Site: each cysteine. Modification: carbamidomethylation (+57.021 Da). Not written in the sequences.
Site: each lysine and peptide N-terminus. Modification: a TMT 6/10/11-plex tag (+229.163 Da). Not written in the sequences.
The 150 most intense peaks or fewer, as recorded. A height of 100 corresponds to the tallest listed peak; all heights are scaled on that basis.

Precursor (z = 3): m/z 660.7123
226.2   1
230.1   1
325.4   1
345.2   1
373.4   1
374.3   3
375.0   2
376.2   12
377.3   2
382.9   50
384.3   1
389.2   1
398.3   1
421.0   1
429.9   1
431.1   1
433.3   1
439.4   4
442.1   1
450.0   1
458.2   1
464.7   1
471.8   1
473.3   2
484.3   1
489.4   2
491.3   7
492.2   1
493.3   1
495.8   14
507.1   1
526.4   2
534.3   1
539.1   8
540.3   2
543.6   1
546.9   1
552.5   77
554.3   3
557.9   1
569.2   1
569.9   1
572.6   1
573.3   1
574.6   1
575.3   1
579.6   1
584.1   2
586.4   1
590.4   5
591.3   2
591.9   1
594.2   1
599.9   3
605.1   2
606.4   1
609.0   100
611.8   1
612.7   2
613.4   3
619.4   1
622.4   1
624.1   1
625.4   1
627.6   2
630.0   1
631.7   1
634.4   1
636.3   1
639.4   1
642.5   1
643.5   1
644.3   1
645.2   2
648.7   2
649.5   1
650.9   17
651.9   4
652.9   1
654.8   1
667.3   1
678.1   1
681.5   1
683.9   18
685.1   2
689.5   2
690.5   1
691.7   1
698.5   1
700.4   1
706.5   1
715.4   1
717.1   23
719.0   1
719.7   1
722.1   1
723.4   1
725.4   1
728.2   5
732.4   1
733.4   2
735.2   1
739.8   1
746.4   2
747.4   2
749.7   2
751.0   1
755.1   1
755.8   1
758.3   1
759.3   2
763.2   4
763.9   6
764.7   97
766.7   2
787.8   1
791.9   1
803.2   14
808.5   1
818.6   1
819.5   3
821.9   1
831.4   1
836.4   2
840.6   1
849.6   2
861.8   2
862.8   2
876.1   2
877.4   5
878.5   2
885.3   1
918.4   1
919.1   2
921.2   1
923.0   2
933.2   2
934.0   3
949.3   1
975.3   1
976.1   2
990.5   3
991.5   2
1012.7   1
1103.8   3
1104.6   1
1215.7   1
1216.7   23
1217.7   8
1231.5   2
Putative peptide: FADAVQELLPQYK [99%]
Modified residues: only the fixed ones; Backbone bonds with an ion: 5 of 12; Protein: DNA replication licensing factor MCM7 (MCM7, P33993)
Ions assigned:
ion	m/z
y1	376.2
y1 iso1	377.3
y4²⁺	382.9
y5²⁺	439.4
y6²⁺ or b7²⁺	495.8
y2	539.1
y2 iso1	540.3
b8²⁺	552.5
b9-H2O²⁺	599.9
b9²⁺	609.0
y4	764.7
y11²⁺	766.7
b12²⁺	803.2
y5	877.4
y5 iso1	878.5
b9	1216.7
b9 iso1	1217.7

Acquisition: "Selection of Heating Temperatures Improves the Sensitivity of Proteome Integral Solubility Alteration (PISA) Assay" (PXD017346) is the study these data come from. Organism(s): Homo sapiens. Recorded for this sample: material: cell line lysate. Protein cleavage by trypsin. Measured on Orbitrap Fusion (CID). The fragment scans are low resolution (about ±0.5 m/z).